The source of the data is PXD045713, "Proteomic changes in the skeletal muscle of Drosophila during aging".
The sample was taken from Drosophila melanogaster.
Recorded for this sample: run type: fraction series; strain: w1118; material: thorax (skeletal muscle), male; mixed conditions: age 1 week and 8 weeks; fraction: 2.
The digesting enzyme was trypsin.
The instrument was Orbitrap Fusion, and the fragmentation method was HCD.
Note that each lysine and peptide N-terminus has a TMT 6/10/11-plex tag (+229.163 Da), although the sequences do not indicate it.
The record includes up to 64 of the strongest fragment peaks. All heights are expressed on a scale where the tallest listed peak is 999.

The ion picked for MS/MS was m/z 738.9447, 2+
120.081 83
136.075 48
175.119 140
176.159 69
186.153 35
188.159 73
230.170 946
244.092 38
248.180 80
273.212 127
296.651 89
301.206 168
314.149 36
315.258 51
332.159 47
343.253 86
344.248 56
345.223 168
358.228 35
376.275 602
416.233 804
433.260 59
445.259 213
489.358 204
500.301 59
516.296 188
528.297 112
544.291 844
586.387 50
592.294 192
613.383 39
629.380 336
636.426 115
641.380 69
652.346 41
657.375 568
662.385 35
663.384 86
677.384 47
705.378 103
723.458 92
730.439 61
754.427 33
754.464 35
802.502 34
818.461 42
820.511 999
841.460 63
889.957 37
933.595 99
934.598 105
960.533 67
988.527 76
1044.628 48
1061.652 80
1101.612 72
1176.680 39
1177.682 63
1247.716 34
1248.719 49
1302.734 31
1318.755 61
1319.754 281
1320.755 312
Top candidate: ADQLPSFLK
Estimated probability: 99%
Mods: only the fixed ones
Formula: C63[13C]8H115N13[15N]2O18
Calculated monoisotopic mass: 1475.8754 Da
Explained intensity: 69%
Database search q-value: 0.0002
Neutral mass: 1475.875 Da
Residues the ladder does not order: none
Fragment matches: y(1) (376.275); y(2) (489.358); y(3) (636.426); y(4) (723.458); y(5) (820.511); y(6) (933.595); y(7) (1061.652); y(8) (1176.680); b(1) (301.206); b(2) (416.233); b(3) (544.291); b(4) (657.375); b(5) (754.427); b(6) (841.460); b(7) (988.527); b(8) (1101.612); y(5)-H2O (802.502); y(7)-NH3 (1044.628); a(1) (273.212); a(3) (516.296); a(4) (629.380); a(7) (960.533); internal DQ (244.092); internal PSF-H2O (314.149); internal PSF (332.159); F immonium (120.081); cleaved tag (230.170); y(6) 13C (934.598)